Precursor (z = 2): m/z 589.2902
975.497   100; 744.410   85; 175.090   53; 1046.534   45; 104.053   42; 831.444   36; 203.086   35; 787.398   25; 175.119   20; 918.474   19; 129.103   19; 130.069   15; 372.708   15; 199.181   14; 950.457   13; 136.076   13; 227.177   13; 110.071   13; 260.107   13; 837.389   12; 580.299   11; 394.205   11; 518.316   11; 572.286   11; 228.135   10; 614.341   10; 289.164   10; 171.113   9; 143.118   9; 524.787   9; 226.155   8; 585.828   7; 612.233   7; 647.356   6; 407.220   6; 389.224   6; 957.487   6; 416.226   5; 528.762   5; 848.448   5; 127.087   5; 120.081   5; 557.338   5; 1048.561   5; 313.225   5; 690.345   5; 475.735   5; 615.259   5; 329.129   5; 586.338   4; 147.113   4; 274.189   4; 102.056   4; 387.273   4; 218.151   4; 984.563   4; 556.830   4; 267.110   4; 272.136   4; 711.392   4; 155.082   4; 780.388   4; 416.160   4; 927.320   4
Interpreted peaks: 175.12 y1 +R, 274.19 y2 +V, 387.27 y3 +L, 518.32 y4 +M, 647.36 y5 +E, 744.41 y6 +P, 372.71 y6++, 831.44 y7 +S, 416.23 y7++, 918.47 y8 +S, 975.50 y9 +G, 1046.53 y10 +A, 203.09 b2 +MA, 260.11 b3 +G, 407.22 y7-H2O++, 957.49 y9-H2O, 329.13 b4-H2O, 416.16 b5-H2O, 175.09 a2, 102.06 imm(E), 104.05 imm(M)
Best match: MAGSSPEMLVR 99%
Molecular formula: C48H84N14O16S2 | Calculated monoisotopic mass: 1176.5631 Da | Share of listed intensity explained: 60% | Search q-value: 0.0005 | Protein: Anthranilate synthase component 1 (SAMN02745219_02008, A0A1M6HGA7) | Residues: 345-355 | Precursor neutral mass: 1176.566 Da | Cleavage: one end was not made by the enzyme

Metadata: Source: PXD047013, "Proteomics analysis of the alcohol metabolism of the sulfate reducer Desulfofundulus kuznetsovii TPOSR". Species sampled: Desulfofundulus sp. TPOSR. The sample: strain: TPOSR (DSM 110707); genome: GCF_011393055.1; material: cells; treatment: lactate (20 mM) as electron donor; time: mid-exponential phase. Digest: trypsin. MS2 spectra: HCD, acquired on Orbitrap Exploris 480.